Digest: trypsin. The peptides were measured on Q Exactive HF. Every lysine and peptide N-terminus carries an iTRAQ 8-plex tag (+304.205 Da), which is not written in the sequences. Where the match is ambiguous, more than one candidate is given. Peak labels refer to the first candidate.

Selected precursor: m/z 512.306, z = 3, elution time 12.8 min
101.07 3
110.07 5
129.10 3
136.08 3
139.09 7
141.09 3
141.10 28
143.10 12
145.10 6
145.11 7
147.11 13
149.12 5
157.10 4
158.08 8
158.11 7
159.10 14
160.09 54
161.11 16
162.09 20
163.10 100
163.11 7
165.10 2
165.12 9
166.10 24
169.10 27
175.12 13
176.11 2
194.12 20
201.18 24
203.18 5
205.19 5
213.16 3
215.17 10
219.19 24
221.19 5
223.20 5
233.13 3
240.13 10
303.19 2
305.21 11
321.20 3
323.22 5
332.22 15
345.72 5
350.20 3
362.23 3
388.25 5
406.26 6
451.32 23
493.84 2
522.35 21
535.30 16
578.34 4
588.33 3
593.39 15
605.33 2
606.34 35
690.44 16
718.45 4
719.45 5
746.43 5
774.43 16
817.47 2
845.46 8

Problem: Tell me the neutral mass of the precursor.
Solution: With 1.00728 as the proton mass, (m/z − 1.00728) × 3 = 1533.896 Da.

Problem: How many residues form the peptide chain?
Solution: It contains 10 residues.

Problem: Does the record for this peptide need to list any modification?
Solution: None.

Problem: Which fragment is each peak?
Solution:
451.32,y(1) +K
522.35,y(2) +A
593.39,y(3) +A
690.44,y(4) +P
345.72,y(4)²⁺
406.26,b(1) +T
535.30,b(2) +E
606.34,b(3) +A
774.43,b(5) +PA
845.46,b(6) +A
588.33,b(3)-H2O
578.34,a(3)
746.43,a(5)
817.47,a(6)
240.13,internal APA
305.21,tag ion

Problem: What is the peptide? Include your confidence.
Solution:
  TEAPAAPAAK | very strong

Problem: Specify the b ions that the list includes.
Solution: b1, b2, b3, b5 and b6.

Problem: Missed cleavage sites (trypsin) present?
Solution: None.